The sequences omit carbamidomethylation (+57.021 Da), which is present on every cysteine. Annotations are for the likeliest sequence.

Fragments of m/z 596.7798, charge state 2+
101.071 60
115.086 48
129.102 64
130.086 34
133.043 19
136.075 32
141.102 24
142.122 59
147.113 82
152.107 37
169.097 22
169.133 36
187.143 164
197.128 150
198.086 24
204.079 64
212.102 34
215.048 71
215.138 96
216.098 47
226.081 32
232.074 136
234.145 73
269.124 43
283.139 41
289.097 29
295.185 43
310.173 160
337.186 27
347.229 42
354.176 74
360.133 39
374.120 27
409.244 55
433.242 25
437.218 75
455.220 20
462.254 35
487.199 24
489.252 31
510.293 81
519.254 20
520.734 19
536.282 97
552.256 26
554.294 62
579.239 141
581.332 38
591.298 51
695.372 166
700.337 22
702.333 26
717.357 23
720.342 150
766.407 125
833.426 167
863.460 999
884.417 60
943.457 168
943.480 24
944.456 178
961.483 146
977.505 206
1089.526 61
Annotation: 101.071 = Imm-Q, 129.102 = y1-H2O, 130.086 = y1-NH3, 133.043 = Imm-C(cam), 147.113 = y1, 204.079 = a2, 232.074 = b2, 234.145 = y2, 347.229 = y3, 360.133 = b3, 374.120 = int(EED), 462.254 = y4, 552.256 = y9-H2O^2+, 591.298 = y5, 702.333 = y6-H2O, 720.342 = y6, 833.426 = y7, 943.480 = y8-H2O, 944.456 = y8-NH3, 961.483 = y8
Likeliest peptide: ACQLEEDISK (secure)
Formula: C48H81N13O20S
Share of listed intensity explained: 27%
Cleavages seen: 8 of 9
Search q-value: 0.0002
Observed mass: 1191.545 Da
Residues whose order the peaks leave open: A1-C2

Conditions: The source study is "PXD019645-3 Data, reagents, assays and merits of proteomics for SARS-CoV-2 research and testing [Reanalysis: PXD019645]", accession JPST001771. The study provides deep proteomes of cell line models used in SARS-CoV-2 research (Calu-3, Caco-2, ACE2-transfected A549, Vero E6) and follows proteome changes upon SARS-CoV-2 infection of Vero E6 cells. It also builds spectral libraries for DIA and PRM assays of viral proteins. Conditions of this sample: material: cells. Proteolytic enzyme: trypsin. Analysis was carried out on Orbitrap Fusion Lumos.